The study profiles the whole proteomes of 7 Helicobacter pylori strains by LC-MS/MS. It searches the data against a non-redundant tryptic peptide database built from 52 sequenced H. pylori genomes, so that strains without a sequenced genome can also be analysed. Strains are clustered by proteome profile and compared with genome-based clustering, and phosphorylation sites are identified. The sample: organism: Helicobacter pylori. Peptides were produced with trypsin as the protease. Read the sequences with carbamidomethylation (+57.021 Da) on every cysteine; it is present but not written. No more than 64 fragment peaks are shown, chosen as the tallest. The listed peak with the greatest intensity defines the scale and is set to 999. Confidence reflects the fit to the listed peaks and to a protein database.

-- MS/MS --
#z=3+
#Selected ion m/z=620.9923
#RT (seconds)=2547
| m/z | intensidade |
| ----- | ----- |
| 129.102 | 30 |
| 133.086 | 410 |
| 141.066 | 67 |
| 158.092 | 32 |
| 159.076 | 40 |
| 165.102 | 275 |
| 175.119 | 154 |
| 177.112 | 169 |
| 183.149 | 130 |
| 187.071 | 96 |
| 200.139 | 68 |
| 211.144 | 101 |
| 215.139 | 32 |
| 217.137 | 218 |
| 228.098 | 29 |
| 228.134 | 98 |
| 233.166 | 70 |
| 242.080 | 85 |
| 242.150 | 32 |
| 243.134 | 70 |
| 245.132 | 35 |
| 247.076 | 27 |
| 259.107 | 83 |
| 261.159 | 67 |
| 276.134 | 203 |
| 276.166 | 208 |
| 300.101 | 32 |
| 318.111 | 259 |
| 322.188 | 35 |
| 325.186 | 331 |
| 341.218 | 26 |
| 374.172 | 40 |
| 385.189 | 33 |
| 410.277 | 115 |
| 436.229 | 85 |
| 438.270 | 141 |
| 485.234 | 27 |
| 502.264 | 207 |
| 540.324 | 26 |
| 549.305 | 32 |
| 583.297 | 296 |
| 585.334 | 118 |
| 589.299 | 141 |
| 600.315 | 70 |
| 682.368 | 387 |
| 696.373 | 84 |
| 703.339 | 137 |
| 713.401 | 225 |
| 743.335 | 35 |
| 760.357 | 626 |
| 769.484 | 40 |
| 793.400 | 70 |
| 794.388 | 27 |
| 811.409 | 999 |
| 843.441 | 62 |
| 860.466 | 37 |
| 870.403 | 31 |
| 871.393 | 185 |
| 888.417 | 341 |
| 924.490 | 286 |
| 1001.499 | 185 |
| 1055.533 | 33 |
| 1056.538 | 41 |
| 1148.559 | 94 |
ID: FQPLNIFIQGNSPETR
Posterior probability: 99%
Could also be: n/a
Chemical formula: C84H129N23O25
Precursor mass error: +1.1 ppm
Share of listed intensity explained: 42%
Cleavages seen: 11 of 15
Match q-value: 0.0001
Precursor neutral mass: 1859.955 Da
Assigned peaks: 158.092 -> y1-NH3+ | 175.119 -> y1+ | 259.107 -> b2-NH3+ | 276.134 -> b2+ | 276.166 -> y2+ | 325.186 -> int PLN | 341.218 -> int LNI | 438.270 -> int PLNI | 485.234 -> y4-NH3+ | 502.264 -> y4+ | 589.299 -> y5+ | 600.315 -> b5+ | 696.373 -> b6-NH3+ | 703.339 -> y6+ | 713.401 -> b6+ | 743.335 -> y7-NH3+ | 760.357 -> y7+ | 843.441 -> b7-NH3+ | 860.466 -> b7+ | 870.403 -> y8-H2O+ | 871.393 -> y8-NH3+ | 888.417 -> y8+ | 1001.499 -> y9+ | 1148.559 -> y10+